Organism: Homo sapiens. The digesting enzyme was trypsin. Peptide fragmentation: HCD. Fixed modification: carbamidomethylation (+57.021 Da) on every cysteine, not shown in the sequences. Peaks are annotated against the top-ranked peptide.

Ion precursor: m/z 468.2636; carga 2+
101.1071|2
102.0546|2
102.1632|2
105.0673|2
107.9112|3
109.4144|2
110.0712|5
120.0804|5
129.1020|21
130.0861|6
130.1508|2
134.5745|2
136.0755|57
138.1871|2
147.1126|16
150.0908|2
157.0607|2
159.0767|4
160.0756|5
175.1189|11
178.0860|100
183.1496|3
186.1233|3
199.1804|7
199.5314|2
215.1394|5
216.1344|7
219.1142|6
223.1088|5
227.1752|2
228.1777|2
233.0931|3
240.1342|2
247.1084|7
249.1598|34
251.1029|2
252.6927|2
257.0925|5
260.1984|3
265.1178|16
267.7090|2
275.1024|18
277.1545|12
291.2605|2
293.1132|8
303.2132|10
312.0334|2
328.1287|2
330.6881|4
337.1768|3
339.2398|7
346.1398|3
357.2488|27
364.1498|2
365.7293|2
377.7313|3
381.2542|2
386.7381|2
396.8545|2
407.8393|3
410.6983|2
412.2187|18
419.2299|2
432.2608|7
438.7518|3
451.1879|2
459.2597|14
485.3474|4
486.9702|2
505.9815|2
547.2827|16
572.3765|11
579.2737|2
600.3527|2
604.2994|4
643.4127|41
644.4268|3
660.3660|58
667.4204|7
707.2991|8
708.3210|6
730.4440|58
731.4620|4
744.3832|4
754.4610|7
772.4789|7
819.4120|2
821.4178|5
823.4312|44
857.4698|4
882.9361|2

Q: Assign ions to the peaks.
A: [(147.1126, "y1"), (260.1984, "y2"), (357.2488, "y3"), (485.3474, "y4"), (572.3765, "y5"), (643.4127, "y6"), (730.4440, "y7"), (365.7293, "y7^2+"), (293.1132, "b2"), (364.1498, "b3"), (579.2737, "b5"), (129.1020, "y1-18"), (130.0861, "y1-17"), (339.2398, "y3-18"), (275.1024, "b2-18"), (346.1398, "b3-18"), (178.0860, "a1"), (265.1178, "a2"), (459.2597, "parent-18^2+"), (159.0767, "int(SA)"), (216.1344, "int(SK)"), (101.1071, "immonium K"), (136.0755, "immonium Y")]

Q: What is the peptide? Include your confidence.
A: [Acetyl]-YSASKPLK
How sure: 99%
Could also be: n/a

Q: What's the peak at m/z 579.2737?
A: The peak at m/z 579.2737 is the ion b5, which here means the first 5 residues (YSASK), charge 1+.

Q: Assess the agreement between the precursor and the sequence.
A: The m/z should be 468.2635 in theory, so the error is +0.3 ppm.